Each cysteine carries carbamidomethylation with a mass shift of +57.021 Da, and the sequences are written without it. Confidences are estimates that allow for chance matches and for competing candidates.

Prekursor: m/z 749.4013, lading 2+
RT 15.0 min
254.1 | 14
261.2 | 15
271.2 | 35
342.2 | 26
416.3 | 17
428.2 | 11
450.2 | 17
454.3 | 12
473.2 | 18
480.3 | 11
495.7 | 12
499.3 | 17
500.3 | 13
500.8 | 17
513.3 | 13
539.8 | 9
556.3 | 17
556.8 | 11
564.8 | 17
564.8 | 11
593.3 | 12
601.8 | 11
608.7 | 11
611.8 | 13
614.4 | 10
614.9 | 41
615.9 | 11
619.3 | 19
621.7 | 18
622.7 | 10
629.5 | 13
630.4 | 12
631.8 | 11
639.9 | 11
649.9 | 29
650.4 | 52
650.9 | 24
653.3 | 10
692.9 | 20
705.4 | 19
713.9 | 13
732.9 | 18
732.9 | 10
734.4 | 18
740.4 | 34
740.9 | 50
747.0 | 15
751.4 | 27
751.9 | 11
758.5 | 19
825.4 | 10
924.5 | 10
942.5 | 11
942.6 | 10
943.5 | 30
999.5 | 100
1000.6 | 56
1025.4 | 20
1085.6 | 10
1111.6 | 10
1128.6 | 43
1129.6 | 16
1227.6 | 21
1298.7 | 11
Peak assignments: 416.3: y3+ +RKL; 629.5: y5+ +NV; 758.5: y6+ +E; 942.5: y8+ +PS; 999.5: y9+ +G; 1128.6: y10+ +E; 564.8: y10++; 1227.6: y11+ +V; 614.4: y11++; 1298.7: y12+ +A; 649.9: y12++; 713.9: y13++ +Q; 271.2: b3+ +AQA; 499.3: b5+ +VE; 556.3: b6+ +G; 653.3: b7+ +P; 924.5: y8-H2O+; 1111.6: y10-NH3+; 254.1: b3-NH3+; 342.2: a4+; 1000.6: y9+ isotope; 1129.6: y10+ isotope
What it could be:
1) AQAVEGPSENVRKL (0.99)
Modified residues: none
Monoisotopic mass: 1496.7947 Da
Precursor mass error: -4.4 ppm
Species: Homo sapiens
Stretches of unproven order: N10-V11, R12-L14

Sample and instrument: The origin of the sample is Homo sapiens. Recorded for this sample: material: neural retina; clinical group: healthy (no visual impairment). Protein cleavage by chymotrypsin. The instrument was timsTOF Pro 2. Low-resolution MS/MS; allow 0.5 m/z on fragment masses.